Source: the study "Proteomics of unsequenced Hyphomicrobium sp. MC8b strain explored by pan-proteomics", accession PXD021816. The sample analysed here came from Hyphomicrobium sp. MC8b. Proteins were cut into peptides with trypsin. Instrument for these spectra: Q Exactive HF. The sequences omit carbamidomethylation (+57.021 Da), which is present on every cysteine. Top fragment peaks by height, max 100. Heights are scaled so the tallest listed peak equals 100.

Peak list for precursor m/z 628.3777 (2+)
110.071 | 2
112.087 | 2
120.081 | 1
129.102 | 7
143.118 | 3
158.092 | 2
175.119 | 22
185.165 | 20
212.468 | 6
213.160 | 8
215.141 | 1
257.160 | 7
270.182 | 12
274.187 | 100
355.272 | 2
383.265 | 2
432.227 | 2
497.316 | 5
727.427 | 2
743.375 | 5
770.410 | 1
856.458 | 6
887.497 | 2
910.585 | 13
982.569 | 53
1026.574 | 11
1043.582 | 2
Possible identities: {"LVGILTNRDVR": 0.99}
Mods: none
Chemical formula: C54H98N18O16
Precursor error: +0.0 ppm
Bonds covered: 5 of 10
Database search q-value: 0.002
Residues whose order the peaks leave open: L1-V2, L5-D9
Fragment ions:
y2+: 274.187
b9+: 982.569
y1+: 175.119
a2+: 185.165
b3+: 270.182
y9-NH3+: 1026.574
b2+: 213.160
y2-NH3+: 257.160
y7-NH3+: 856.458
y6-NH3+: 743.375
y1-NH3+: 158.092
Imm-R-NH3: 112.087
a4+: 355.272
b4+: 383.265
internal LT: 215.141